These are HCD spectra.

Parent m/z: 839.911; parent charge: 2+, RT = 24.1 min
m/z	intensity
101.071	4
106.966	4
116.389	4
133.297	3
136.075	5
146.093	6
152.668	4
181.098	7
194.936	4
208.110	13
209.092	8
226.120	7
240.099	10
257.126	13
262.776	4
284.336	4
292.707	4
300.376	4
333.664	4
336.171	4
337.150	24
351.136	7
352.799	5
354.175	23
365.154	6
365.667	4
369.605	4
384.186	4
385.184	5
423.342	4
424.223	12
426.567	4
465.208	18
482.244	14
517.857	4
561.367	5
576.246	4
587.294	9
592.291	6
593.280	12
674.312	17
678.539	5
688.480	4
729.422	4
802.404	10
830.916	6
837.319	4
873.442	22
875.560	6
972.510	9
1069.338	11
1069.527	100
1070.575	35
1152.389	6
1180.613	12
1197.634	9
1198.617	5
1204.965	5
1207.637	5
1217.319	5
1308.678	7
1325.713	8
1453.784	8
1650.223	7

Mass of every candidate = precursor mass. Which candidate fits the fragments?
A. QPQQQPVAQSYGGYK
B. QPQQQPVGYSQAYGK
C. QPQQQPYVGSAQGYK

QPQQQPVAQSYGGYK, option A. Matching the b and y ions to the spectrum gives 7 for A, 4 for B and 4 for C.

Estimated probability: 0.99
Interpreted peaks: y10 at 1069.527; b3-NH3 at 337.150; b3 at 354.175; b4-NH3 at 465.208; y6 at 674.312; b4 at 482.244; int(QQ) at 257.126; b2-H2O at 208.110; y4 at 424.223; y5 at 587.294; b2-NH3 at 209.092; b2 at 226.120; b5-H2O at 592.291; parent-H2O²⁺ at 830.916; imm. Y at 136.075; int(QQQ) at 385.184; b3-H2O at 336.171; a1 at 101.071